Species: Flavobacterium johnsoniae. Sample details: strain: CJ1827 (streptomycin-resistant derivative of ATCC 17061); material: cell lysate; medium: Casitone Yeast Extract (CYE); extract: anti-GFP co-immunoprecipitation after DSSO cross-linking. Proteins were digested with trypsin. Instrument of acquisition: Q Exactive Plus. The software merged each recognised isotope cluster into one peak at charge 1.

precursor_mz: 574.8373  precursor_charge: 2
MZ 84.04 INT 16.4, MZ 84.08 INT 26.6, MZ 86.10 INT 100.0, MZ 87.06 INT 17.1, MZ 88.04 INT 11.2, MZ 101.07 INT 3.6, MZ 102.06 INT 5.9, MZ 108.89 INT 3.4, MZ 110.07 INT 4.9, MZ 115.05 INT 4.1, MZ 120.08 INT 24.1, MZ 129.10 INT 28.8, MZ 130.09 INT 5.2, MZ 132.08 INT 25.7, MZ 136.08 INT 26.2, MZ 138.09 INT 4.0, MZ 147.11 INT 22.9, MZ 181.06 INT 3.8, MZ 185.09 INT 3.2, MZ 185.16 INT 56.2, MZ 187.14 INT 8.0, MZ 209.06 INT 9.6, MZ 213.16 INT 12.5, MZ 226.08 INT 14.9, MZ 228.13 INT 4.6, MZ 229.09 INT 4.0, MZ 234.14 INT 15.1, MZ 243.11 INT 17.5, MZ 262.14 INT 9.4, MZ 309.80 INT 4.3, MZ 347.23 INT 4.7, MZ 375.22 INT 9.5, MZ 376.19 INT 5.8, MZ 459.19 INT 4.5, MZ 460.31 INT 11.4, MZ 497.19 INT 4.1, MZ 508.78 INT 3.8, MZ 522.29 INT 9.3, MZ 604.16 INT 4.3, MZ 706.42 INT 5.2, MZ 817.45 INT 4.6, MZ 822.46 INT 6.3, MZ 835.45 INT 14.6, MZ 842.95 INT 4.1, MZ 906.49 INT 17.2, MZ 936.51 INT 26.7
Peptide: VLNNTFIISK, 0.99
Mods: none; Formula: C53H89N13O15; Calculated mass: 1147.6601 Da; Precursor mass error: -0.1 ppm; Intensity explained: 58%; Cleavages seen: 6 of 9; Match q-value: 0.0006; Order not fixed by the main ion series: V1-L2, N4-F6
Marked peaks:
86.10,immonium L/I
185.16,a2
129.10,y1-18
936.51,y8
84.08,immonium K-17
120.08,immonium F
147.11,y1
87.06,immonium N
234.14,y2
213.16,b2
460.31,y4
822.46,y7
130.09,y1-17
347.23,y3
228.13,int LN
229.09,int NN